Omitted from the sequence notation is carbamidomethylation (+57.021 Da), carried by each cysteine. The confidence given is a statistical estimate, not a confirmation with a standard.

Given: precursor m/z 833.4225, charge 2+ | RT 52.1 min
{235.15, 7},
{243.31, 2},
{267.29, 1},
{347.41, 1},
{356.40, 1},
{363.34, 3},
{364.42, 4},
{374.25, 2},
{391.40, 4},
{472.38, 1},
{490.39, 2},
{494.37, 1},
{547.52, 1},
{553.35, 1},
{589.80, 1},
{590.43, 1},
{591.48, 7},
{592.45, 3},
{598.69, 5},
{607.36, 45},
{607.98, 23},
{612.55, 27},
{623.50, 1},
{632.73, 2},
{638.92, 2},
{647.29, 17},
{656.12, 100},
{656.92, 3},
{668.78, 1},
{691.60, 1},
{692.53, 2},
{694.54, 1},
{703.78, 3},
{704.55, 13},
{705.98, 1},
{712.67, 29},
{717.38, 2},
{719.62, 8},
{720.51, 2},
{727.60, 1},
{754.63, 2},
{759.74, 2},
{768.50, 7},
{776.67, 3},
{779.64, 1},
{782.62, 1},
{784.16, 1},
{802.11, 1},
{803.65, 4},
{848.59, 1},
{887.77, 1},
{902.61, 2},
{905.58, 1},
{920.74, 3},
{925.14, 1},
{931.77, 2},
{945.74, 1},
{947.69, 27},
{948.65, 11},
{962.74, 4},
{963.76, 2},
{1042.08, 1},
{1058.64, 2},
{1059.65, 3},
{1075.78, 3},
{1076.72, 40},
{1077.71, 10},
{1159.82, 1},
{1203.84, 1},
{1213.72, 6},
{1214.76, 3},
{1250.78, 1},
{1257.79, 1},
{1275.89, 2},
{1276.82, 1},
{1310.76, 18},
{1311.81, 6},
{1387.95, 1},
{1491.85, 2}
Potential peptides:
1) LELPHENELTVSER: firm, 99%
Modified residues: none
Monoisotopic mass: 1664.8370 Da
Precursor error: -3.9 ppm
Share of listed intensity explained: 71%
Bonds covered: 9 of 13
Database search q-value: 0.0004
Species: Drosophila melanogaster
Precursor neutral mass: 1664.830 Da
Peak assignments: 391.40: y3+, 591.48: y5+, 592.45: y5+ isotope, 607.36: y10++, 647.29: y11-H2O++, 656.12: y11++, 704.55: y6+, 712.67: y12++, 719.62: b6+, 720.51: b6+ isotope, 947.69: y8+, 948.65: y8+ isotope, 962.74: b8+, 963.76: b8+ isotope, 1059.65: y9-NH3+, 1075.78: b9+, 1076.72: y9+, 1077.71: y9+ isotope, 1213.72: y10+, 1214.76: y10+ isotope, 1275.89: b11+, 1276.82: b11+ isotope, 1310.76: y11+, 1311.81: y11+ isotope, 1491.85: b13+

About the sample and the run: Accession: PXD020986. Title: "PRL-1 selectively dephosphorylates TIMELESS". Sample organism: Drosophila melanogaster. Sample details: strain: S2; material: cells, immunoprecipitated gel band. Digested with trypsin. The fragmentation method was CID, and the measurements were made on LTQ Orbitrap Elite. The fragment scans are low resolution (about ±0.5 m/z).